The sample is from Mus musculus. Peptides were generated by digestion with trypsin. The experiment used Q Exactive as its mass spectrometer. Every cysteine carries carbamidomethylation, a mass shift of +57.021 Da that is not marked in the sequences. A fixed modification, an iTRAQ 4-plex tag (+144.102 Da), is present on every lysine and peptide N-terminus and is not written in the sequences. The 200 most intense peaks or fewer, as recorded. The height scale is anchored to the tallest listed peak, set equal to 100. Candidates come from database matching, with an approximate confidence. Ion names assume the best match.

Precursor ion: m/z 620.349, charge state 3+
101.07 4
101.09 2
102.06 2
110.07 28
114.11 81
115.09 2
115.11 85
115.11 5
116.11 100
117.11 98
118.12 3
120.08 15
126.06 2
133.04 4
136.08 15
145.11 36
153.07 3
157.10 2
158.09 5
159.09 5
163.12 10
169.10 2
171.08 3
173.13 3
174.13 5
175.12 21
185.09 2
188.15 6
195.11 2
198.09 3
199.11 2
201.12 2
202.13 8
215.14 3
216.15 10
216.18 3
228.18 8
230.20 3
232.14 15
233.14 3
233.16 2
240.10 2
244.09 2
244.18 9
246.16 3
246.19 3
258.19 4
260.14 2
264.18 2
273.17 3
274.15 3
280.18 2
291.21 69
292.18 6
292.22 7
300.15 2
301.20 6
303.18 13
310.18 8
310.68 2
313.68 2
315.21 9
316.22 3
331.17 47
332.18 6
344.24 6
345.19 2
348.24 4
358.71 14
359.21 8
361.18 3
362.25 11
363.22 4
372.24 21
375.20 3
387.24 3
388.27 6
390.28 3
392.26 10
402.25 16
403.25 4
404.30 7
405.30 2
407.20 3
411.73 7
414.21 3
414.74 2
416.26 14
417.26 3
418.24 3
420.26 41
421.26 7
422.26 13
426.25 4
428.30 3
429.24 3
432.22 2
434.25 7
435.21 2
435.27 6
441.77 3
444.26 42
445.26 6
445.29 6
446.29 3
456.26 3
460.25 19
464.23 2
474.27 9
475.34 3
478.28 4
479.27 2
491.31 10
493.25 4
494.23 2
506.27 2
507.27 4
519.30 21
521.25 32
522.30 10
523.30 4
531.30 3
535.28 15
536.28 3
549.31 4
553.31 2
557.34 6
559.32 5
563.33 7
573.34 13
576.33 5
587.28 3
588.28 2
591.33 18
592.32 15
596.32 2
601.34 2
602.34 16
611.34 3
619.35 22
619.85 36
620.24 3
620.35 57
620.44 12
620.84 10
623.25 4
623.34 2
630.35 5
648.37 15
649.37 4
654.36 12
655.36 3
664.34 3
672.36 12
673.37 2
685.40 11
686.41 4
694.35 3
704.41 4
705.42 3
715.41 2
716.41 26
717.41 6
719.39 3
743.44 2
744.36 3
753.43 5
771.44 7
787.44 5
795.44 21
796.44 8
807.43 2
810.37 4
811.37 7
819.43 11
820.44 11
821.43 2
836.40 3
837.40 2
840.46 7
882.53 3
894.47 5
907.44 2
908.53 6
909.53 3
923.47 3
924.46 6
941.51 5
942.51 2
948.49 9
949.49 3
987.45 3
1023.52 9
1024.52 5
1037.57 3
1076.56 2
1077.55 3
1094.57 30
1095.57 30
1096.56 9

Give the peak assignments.
291.21 → y1 +K
348.24 → y2 +G
435.27 → y3 +S
522.30 → y4 +S
310.18 → y5 2+ +P
716.41 → y6 +P
358.71 → y6 2+
787.44 → y7 +A
258.19 → b1 +L
387.24 → b2 +E
474.27 → b3 +S
672.36 → b5 +PT
771.44 → b6 +V
418.24 → y3-NH3
601.34 → y5-H2O
441.77 → y8-H2O 2+
456.26 → b3-H2O
553.31 → b4-H2O
654.36 → b5-H2O
753.43 → b6-H2O
840.46 → b7-H2O
941.51 → b8-H2O
230.20 → a1
743.44 → a6
620.35 → parent 3+
102.06 → imm. E
145.11 → intact tag
114.11 → reporter
115.11 → reporter
115.11 → reporter
116.11 → reporter
117.11 → reporter
118.12 → reporter iso1
292.22 → y1 iso1
310.68 → y5 2+ iso1
359.21 → y6 2+ iso1
523.30 → y4 iso1
655.36 → b5-H2O iso1
717.41 → y6 iso1
942.51 → b8-H2O iso1

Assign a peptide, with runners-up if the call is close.
LESPTVSTLAPPSSGK
Conf.: 99%